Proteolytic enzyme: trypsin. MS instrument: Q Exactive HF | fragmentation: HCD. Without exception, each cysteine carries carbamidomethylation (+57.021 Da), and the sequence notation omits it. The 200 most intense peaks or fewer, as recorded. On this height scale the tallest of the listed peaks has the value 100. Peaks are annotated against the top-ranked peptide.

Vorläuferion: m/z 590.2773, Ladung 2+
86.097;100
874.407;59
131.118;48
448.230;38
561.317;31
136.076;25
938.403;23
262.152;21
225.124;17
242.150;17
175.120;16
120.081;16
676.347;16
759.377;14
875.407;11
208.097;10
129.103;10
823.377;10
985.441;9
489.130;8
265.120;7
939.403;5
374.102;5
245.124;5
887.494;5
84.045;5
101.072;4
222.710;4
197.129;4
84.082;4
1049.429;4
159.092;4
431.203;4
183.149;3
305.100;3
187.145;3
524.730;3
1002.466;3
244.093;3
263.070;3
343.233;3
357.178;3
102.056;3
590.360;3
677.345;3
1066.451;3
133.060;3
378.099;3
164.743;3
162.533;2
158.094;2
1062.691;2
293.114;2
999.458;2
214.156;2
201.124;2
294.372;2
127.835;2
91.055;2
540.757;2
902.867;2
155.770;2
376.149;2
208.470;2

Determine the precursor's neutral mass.
The value is 1178.540 Da, the product of (m/z − 1.00728) and 2.

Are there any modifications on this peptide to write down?
Yes (oxidation on M4).

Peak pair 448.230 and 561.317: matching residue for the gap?
The match is leucine or isoleucine (L/I): gap 113.087, residue mass 113.084.

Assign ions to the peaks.
m/z 86.097: imm(L/I)
m/z 874.407: y7-CH4SO
m/z 448.230: y3
m/z 561.317: y4
m/z 938.403: y7
m/z 262.152: y2
m/z 225.124: b2-NH3
m/z 242.150: b2
m/z 175.120: y1
m/z 676.347: y5
m/z 759.377: y6-CH4SO
m/z 875.407: y7-CH4SO M+1
m/z 823.377: y6
m/z 939.403: y7 M+1
m/z 245.124: y2-NH3
m/z 84.045: imm(Q-NH3)
m/z 101.072: imm(Q)
m/z 1049.429: y8-NH3
m/z 159.092: imm(W)
m/z 431.203: y3-NH3
m/z 524.730: y8-H2O 2+
m/z 1002.466: y8-CH4SO
m/z 244.093: int. QD
m/z 263.070: int. DM(ox)
m/z 357.178: b3
m/z 677.345: y5 M+1
m/z 1066.451: y8
m/z 378.099: int. DM(ox)D
m/z 158.094: y1-NH3
m/z 214.156: a2

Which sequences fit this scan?
#1 LQDM(ox)DIWSR: 99%

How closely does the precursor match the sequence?
The expected m/z is 590.2768, making the error +0.9 ppm.

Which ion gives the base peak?
The signal at m/z 86.097 is annotated imm(L/I): the immonium ion of leucine or isoleucine.